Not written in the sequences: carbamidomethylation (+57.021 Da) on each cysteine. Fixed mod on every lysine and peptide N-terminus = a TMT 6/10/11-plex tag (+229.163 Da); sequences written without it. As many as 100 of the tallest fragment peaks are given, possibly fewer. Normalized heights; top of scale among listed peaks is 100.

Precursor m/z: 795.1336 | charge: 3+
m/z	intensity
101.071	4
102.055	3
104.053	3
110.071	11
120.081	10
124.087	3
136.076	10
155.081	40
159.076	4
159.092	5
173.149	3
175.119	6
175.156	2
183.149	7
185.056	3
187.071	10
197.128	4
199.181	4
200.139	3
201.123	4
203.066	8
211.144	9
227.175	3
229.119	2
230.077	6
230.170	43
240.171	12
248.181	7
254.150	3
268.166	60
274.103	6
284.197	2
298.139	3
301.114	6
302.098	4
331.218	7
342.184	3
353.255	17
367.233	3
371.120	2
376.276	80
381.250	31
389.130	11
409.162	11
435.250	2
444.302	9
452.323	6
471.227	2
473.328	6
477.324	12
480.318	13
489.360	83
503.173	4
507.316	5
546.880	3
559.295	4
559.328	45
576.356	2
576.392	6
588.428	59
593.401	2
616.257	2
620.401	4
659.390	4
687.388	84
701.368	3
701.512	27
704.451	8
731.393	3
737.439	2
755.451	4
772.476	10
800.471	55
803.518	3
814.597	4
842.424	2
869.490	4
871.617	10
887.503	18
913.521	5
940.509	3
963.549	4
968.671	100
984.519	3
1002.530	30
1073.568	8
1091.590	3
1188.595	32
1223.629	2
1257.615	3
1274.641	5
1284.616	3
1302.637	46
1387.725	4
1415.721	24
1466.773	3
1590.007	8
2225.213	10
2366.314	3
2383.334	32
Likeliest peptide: TLDQISDADNIPGLLVLK (prob. 99%)
Modified residues: only the fixed ones
Elemental formula: C101[13C]8H185N23[15N]2O33
Matched intensity: 78%
Backbone bonds with an ion: 17 of 17
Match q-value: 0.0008
Protein's organism: Homo sapiens
Order not shown by the fragments: none
Fragment matches: 101.07 is imm(Q), 155.08 is int(PG), 159.08 is int(DA-CO), 183.15 is int(IP-CO), 185.06 is int(SD-H2O), 187.07 is int(DA), 199.18 is int(LL-CO), 201.12 is int(IS), 203.07 is int(SD), 211.14 is int(IP), 227.18 is int(LL), 229.12 is int(LD), 230.08 is int(DN), 230.17 is tag ion, 268.17 is int(IPG), 274.10 is int(SDA), 284.20 is int(GLL), 301.11 is int(ADN), 302.10 is int(DAD), 331.22 is b1+, 376.28 is y1+, 381.25 is int(IPGL), 389.13 is int(SDAD), 444.30 is b2+, 480.32 is int(PGLLV), 489.36 is y2+, 559.33 is b3+, 588.43 is y3+, 593.40 is int(PGLLVL), 659.39 is a4+, 687.39 is b4+, 701.51 is y4+, 772.48 is a5+, 800.47 is b5+, 814.60 is y5+, 869.49 is b6-H2O+, 871.62 is y6+, 887.50 is b6+, 968.67 is y7+, 984.52 is b7-H2O+, 1002.53 is b7+, 1073.57 is b8+, 1188.60 is b9+, 1274.64 is a10+, 1284.62 is b10-H2O+, 1302.64 is b10+, 1387.73 is a11+, 1415.72 is b11+

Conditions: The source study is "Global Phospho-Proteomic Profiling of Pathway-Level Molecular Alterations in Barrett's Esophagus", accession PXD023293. Sample from Homo sapiens. Sample conditions: material: esophageal biopsy; multiplexed: Barrett's esophagus, paired adjacent normal and non-Barrett's control biopsies. Proteins were digested with trypsin. Mass spectrometer used: Q Exactive HF-X. Note that fragments of known charge are reported as if singly charged.